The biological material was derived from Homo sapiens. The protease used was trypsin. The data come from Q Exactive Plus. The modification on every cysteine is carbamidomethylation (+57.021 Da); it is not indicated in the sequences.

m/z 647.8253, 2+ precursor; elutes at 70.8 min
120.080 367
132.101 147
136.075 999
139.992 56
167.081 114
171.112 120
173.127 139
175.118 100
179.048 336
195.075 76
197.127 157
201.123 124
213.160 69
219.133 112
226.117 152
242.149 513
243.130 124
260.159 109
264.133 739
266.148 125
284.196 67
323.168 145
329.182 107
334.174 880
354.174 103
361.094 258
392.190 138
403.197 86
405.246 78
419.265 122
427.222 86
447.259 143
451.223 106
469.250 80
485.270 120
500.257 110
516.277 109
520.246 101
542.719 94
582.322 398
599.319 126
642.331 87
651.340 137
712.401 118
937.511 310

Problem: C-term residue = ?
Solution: L/I, that is, leucine or isoleucine.

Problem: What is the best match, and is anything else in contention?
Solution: LGYLVS(ph)PPQQI
Match confidence: 0.99
Other candidates: none

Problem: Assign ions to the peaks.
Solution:
ion	m/z
y1	132.101
imm Y	136.075
b2	171.112
internal LV	213.160
internal PQ	226.117
y2-18	242.149
y2-17	243.130
y2	260.159
internal PPQ	323.168
b3	334.174
internal PQQ	354.174
a4	419.265
b4	447.259
y4	485.270
y5	582.322
y6-98	651.340
b7-98	712.401
b9-98	937.511

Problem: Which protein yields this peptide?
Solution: E3 ubiquitin-protein ligase RBBP6 (RBBP6, Q7Z6E9), residues 511 to 521.

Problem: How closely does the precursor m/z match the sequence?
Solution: The error is -0.7 ppm, given a calculated m/z of 647.8258.

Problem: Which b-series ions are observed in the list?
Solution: b2, b3 and b4.

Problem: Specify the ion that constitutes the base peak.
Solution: The annotation at m/z 136.075 is imm Y, which stands for the immonium ion of tyrosine.